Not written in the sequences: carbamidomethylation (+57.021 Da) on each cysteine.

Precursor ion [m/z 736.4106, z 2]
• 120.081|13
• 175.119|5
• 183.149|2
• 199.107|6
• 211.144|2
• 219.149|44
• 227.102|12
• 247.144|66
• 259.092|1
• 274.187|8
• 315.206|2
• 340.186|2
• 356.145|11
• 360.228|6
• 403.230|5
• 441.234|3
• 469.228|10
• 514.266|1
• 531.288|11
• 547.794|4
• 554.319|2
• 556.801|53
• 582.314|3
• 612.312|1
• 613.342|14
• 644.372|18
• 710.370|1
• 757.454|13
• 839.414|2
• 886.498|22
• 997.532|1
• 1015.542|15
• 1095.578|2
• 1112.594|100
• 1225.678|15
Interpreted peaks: imm. F = 120.081, y1 = 175.119, int. LP-CO = 183.149, int. PE-CO = 199.107, int. LP = 211.144, a2 = 219.149, int. PE = 227.102, b2 = 247.144, int. EE = 259.092, y2 = 274.187, int. LPE = 340.186, int. PEE = 356.145, b3 = 360.228, y3 = 403.230, int. LPEE = 469.228, y4-NH3 = 514.266, y4 = 531.288, y9-H2O 2+ = 547.794, y9 2+ = 556.801, int. PEEII = 582.314, y10 2+ = 613.342, y5 = 644.372, int. PEEIIQ = 710.370, y6 = 757.454, y7 = 886.498, y8-H2O = 997.532, y8 = 1015.542, y9 = 1112.594, y10 = 1225.678
Rank 1: FVLPEEIIQEVR
Certainty: 99%
Theoretical neutral mass: 1470.8082 Da; Cleavages seen: 10 of 11; Protein match: MRG/MORF4L-binding protein (MRGBP, Q9NV56); Residues: 105-116; Precursor neutral mass: 1470.807 Da; Stretches of unproven order: F1-V2

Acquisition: The analysed material came from Homo sapiens. Precursors were fragmented using HCD.